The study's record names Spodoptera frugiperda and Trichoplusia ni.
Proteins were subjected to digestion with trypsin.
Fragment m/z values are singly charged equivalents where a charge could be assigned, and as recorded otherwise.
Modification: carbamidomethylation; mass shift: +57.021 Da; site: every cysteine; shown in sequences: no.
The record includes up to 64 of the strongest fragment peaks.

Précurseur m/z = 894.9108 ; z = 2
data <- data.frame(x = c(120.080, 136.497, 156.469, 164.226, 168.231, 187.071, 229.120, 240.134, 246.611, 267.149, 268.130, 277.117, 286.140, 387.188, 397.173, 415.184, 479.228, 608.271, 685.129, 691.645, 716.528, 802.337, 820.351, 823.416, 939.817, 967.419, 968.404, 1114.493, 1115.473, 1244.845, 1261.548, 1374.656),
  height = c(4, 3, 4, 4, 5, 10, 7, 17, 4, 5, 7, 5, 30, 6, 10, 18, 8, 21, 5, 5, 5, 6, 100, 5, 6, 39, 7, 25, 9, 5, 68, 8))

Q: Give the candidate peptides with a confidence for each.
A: EGVEIFFFPDESNMK [very strong]

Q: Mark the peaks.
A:
| m/z | ion |
|---|---|
| 820.351 | y7 |
| 1261.548 | y10 |
| 967.419 | y8 |
| 286.140 | b3 |
| 1114.493 | y9 |
| 608.271 | y5 |
| 415.184 | b4 |
| 397.173 | b4-H2O |
| 187.071 | b2 |
| 479.228 | y4 |
| 268.130 | b3-H2O |
| 229.120 | internal VE |
| 802.337 | y7-H2O |
| 387.188 | a4 |
| 120.080 | immonium F |

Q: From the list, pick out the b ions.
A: b2, b3 and b4.